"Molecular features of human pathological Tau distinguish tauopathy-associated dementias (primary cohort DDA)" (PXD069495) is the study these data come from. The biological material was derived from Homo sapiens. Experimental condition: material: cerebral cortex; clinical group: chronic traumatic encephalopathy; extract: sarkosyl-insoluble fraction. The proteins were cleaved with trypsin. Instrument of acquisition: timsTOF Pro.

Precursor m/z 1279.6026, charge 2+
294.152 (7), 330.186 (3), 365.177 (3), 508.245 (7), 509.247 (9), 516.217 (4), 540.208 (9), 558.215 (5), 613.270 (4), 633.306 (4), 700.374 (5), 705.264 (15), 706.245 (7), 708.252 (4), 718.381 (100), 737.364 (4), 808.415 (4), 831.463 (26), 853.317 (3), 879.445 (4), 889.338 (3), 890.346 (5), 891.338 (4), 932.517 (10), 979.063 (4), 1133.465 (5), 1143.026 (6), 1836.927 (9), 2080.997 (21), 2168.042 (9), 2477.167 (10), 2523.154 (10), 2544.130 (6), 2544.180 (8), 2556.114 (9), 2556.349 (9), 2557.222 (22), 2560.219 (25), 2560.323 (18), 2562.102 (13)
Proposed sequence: QFDSPM[Oxidation]PSPFQGGSFTLPLDVM[Oxidation]K - fairly high
Mods: oxidation on M6 and oxidation on M22
Molecular formula: C115H172N26O36S2
Precursor error: +1.5 ppm
Intensity explained: 51%
Bonds covered: 8 of 22
Protein's organism: Homo sapiens
Measured neutral mass: 2557.191 Da
Stretches of unproven order: Q1-D3, P5-M6, P7-F15, P18-L19, D20-V21, M22-K23
Annotated peaks: y2 = 294.152 | y4 = 508.245 | y6 = 718.381 | y7 = 831.463 | y8 = 932.517 | y17 = 1836.927 | y19 = 2080.997 | y20 = 2168.042 | y6-H2O = 700.374 | b5-NH3 = 558.215 | b6-NH3 = 705.264 | b8-NH3 = 889.338 | b10-NH3 = 1133.465